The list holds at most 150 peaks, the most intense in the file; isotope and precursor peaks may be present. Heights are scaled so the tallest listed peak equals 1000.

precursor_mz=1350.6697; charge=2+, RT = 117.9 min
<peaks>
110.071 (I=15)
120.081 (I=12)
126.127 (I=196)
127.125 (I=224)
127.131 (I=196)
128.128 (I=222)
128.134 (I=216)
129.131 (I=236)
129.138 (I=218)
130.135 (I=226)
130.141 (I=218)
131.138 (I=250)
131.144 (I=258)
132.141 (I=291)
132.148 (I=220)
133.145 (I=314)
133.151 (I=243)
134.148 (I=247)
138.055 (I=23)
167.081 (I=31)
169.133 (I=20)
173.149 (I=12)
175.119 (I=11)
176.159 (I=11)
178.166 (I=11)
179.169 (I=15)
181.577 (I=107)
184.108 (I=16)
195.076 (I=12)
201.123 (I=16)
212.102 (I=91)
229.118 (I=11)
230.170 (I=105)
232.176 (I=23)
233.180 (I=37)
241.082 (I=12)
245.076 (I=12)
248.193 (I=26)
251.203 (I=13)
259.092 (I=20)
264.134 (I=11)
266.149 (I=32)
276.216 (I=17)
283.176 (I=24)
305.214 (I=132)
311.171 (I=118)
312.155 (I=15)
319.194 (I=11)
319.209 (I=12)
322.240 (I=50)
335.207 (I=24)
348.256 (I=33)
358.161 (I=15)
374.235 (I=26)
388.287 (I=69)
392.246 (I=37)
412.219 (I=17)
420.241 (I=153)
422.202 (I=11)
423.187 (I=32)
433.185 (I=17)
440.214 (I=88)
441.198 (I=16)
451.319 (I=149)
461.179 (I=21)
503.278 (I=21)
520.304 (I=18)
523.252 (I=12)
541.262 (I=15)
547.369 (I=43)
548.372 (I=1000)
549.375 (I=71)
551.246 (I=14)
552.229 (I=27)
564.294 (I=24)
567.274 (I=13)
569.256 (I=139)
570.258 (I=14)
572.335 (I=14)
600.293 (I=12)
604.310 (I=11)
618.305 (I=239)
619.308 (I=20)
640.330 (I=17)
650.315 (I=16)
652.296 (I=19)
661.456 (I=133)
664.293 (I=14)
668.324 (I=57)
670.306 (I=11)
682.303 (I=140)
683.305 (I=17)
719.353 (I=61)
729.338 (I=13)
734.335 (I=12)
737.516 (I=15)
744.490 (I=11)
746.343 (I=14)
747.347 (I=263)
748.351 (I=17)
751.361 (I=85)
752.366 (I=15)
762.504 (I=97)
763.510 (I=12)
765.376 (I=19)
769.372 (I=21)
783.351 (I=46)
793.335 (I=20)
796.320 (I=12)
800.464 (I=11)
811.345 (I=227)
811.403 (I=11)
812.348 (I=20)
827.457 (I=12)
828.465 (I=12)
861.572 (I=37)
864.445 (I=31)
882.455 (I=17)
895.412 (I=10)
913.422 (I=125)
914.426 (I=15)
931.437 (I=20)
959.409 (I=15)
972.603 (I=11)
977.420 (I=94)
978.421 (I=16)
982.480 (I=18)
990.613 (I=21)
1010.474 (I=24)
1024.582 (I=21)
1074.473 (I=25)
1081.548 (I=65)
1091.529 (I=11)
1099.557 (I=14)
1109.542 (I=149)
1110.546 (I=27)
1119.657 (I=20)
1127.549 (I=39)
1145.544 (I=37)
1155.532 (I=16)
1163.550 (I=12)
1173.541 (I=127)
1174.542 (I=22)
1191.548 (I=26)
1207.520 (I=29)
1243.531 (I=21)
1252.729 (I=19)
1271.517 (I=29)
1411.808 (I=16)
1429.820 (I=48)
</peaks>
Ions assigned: y1 +K[TMTpro] (451.32) | y2 +P (548.37) | y3 +L (661.46) | y4 +T (762.50) | y5 +V (861.57) | y6 +E (990.61) | y7 +E (1119.66) | y10 +PNV (1429.82) | b1 +[TMTpro]-D (420.24) | b2 +M[Oxidation] (567.27) | b3 +D (682.30) | b4 +E (811.35) | b8 (1271.52) | y4-H2O (744.49) | y6-H2O (972.60) | y10-H2O (1411.81) | b2-CH4SO (503.28) | b3-CH4SO (618.31) | b3-H2O (664.29) | b4-CH4SO (747.35) | b4-H2O (793.34) | b6-H3PO4 (977.42) | b7-H3PO4 (1074.47) | b8-H3PO4 (1173.54) | b8-CH4SO (1207.52) | a1 (392.25) | a4 (783.35) | a8 (1243.53) | int PN-CO (184.11) | int VT (201.12) | int PN (212.10) | int VE (229.12) | int EE-H2O (241.08) | int DE (245.08) | int EE (259.09) | int VPN (311.17) | int VEE (358.16) | int PNVE (440.21) | int PS[Phospho]PV (461.18) | int PNVEE (569.26) | int PNVEEV (668.32) | intact tag (305.21) | tag reporter (126.13) | tag reporter (127.13) | tag reporter (127.13) | tag reporter (128.13) | tag reporter (128.13) | tag reporter (129.13) | tag reporter (129.14) | tag reporter (130.14) | tag reporter (130.14) | tag reporter (131.14) | tag reporter (131.14) | tag reporter (132.14) | tag reporter (132.15) | tag reporter (133.15) | tag reporter (133.15) | tag reporter (134.15) | y2 13C (549.38) | int PNVEE 13C (570.26) | b3-CH4SO 13C (619.31) | b3 13C (683.31) | b4-CH4SO 13C (748.35) | y4 13C (763.51) | b4 13C (812.35) | b6-H3PO4 13C (978.42) | b8-H3PO4 13C (1174.54)
Peptide call: [TMTpro]-DM[Oxidation]DEPS[Phospho]PVPNVEEVTLPK[TMTpro] - confident
PTMs: a TMTpro tag on the N-terminus, oxidation on M2, phosphorylation on S6 and a TMTpro tag on K18 | Calculated mass: 2699.3262 Da | Precursor error: -0.5 ppm | Intensity explained: 78% | Cleavages seen: 12 of 17 | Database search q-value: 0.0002 | Source protein: SWI/SNF complex subunit SMARCC2 (Smarcc2, Q6PDG5) | Protein positions: 342-359 | Organism: Mus musculus | Precursor neutral mass: 2699.325 Da

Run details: The sample was taken from Mus musculus. The sample: material: bone marrow-derived macrophages. The digest was prepared with trypsin. Peptides were fragmented with HCD and the spectra were recorded on Orbitrap Eclipse.